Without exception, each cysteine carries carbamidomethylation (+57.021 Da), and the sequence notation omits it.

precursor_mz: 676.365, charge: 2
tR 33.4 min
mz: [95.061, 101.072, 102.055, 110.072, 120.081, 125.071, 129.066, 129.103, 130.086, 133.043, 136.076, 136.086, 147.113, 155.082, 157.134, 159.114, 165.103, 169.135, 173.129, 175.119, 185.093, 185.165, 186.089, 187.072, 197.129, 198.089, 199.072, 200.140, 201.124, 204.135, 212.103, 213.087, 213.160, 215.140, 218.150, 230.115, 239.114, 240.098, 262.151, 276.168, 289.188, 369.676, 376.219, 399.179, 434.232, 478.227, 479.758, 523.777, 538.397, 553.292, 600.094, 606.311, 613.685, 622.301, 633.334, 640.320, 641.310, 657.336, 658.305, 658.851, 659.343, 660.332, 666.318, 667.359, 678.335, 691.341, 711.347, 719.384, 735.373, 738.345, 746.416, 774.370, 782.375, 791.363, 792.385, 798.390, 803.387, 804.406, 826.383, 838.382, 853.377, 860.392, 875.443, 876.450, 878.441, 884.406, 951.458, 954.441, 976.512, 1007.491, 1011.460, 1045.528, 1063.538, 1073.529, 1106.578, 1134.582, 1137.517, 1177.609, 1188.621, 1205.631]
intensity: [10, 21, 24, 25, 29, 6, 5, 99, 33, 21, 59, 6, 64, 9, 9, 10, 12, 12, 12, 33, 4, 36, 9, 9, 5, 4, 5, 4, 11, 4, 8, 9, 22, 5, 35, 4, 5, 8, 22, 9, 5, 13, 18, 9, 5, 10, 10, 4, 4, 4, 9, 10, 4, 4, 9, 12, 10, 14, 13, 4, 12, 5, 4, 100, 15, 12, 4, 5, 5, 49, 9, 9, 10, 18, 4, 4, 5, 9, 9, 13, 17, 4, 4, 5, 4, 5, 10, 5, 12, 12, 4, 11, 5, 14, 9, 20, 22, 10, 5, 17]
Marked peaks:
- 147.113: y1 +K
- 218.150: y2 +A
- 289.188: y3 +A
- 376.219: y4 +S
- 606.311: y6 +TE
- 633.334: b5
- 746.416: b6 +L
- 976.512: b8 +TE
- 1063.538: b9 +S
- 1134.582: b10 +A
- 129.103: y1-H2O
- 130.086: y1-NH3
- 200.140: y2-H2O
- 201.124: y2-NH3
- 479.758: b8-H2O²⁺
- 1045.528: b9-H2O
- 102.055: a1
- 1106.578: a10
- 667.359: p-H2O²⁺
- 212.103: internal SAA-H2O
- 230.115: internal SAA
- 120.081: Imm-F
Proposed sequence: (ac)-SRFTVLTESAAK, probability 40%
Observed mass: 1350.715 Da

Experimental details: Species in the dataset: Homo sapiens and Mus musculus. The digesting enzyme was trypsin. Instrument: Q Exactive; fragmentation: HCD.